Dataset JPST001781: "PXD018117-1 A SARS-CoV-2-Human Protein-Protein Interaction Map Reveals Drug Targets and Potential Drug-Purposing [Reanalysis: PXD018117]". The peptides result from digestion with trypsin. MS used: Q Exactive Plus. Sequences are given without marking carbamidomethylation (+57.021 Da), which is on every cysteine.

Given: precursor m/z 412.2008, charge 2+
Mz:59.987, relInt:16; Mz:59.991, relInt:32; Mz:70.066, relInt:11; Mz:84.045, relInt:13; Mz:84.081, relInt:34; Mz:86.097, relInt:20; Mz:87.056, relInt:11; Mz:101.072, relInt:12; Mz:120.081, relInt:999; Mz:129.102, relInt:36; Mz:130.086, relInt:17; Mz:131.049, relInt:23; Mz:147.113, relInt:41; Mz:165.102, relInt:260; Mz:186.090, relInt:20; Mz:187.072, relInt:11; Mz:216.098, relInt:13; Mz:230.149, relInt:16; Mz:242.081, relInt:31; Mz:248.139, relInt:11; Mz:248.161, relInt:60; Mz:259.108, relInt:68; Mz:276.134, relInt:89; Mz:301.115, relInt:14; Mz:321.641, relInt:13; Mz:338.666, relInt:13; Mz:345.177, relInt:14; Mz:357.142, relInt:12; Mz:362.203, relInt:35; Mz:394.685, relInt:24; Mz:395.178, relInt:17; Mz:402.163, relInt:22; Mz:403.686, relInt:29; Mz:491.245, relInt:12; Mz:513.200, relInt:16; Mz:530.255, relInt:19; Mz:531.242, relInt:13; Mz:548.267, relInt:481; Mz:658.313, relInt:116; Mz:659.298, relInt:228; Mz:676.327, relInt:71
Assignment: FQGENTK
Match confidence: 99%
Error: -0.2 ppm
Intensity explained: 83%
Backbone bonds with an ion: 6 of 6
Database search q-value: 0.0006
Measured neutral mass: 822.387 Da
Peak identities:
  120.08 imm(F)
  548.27 y5
  659.30 y6-NH3
  658.31 y6-H2O
  276.13 b2
  676.33 y6
  259.11 b2-NH3
  248.16 y2
  147.11 y1
  129.10 y1-H2O
  362.20 y3
  84.08 imm(K-NH3)
  403.69 precursor-NH3(2+)
  402.16 internal GENT
  530.26 y5-H2O
  130.09 y1-NH3
  230.15 y2-H2O
  345.18 y3-NH3
  301.12 internal GEN
  84.05 imm(E-H2O)
  338.67 y6(2+)
  531.24 y5-NH3
  216.10 internal NT
  101.07 imm(Q)
  491.25 y4
  187.07 internal GE
  248.14 a2
  87.06 imm(N)